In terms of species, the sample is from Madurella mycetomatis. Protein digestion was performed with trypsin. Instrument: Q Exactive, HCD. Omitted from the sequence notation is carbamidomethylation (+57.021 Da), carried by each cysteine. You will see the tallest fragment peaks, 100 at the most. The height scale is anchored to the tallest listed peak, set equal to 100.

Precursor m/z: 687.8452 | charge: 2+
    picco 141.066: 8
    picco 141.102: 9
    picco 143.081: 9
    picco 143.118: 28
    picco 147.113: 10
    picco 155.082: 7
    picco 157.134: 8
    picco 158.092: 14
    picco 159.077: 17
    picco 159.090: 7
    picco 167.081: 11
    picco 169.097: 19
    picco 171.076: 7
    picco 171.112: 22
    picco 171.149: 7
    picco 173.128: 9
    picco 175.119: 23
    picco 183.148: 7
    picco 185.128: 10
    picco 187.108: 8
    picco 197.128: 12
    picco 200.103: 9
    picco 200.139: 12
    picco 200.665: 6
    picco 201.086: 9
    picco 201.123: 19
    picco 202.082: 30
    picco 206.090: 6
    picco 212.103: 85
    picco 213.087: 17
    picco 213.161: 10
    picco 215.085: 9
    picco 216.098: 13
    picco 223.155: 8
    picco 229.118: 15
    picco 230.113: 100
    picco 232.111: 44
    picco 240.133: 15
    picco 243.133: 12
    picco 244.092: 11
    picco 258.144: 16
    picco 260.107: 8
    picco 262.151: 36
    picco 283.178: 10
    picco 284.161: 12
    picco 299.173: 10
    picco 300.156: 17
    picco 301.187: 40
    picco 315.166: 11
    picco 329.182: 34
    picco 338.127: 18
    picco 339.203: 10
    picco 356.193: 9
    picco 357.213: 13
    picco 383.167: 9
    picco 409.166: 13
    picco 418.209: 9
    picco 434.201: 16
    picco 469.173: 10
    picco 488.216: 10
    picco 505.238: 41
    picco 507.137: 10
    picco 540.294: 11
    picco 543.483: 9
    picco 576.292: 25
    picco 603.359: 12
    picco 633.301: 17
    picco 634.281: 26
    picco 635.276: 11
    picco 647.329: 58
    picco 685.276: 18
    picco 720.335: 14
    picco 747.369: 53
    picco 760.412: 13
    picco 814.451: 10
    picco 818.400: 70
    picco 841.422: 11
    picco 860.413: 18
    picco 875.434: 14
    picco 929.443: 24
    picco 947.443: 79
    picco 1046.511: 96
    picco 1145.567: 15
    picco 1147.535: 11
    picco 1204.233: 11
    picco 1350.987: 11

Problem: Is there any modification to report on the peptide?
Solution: No.

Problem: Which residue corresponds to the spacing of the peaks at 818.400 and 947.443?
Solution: The two peaks differ by 129.043; this matches glutamate (E), residue mass 129.043.

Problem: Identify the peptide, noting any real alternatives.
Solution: ASAVVEALEAGDRS
Est. probability: 99%

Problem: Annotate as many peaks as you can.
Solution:
230.113 b3
1046.511 y10
212.103 b3-H2O
947.443 y9
818.400 y8
747.369 y7
505.238 y5
301.187 a4
262.151 y2
329.182 b4
143.118 int(AV-CO)
634.281 y6
929.443 y9-H2O
171.112 int(AV)
201.123 int(VE-CO)
159.077 b2
300.156 int(VEA)
434.201 y4
258.144 int(SAV)
240.133 int(SAV-H2O)
1145.567 y11
229.118 int(VE)
357.213 int(SAVV)
243.133 int(LE)
244.092 int(AGD)
185.128 int(AL)
488.216 y5-NH3
201.086 int(EA)
141.066 b2-H2O
157.134 int(AL-CO)

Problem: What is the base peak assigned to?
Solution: The peak at m/z 230.113 comes from b3, that is, the first 3 residues (ASA), charge 1+.

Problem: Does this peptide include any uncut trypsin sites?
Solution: Cleavage was missed after R13, for a total of 1.

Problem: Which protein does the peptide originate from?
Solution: Uncharacterized protein (MMYC01_203302, A0A175WA48), residues 136 to 149.

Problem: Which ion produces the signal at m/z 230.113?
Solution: At m/z 230.113: b3, corresponding to the first 3 residues (ASA), charge 1+.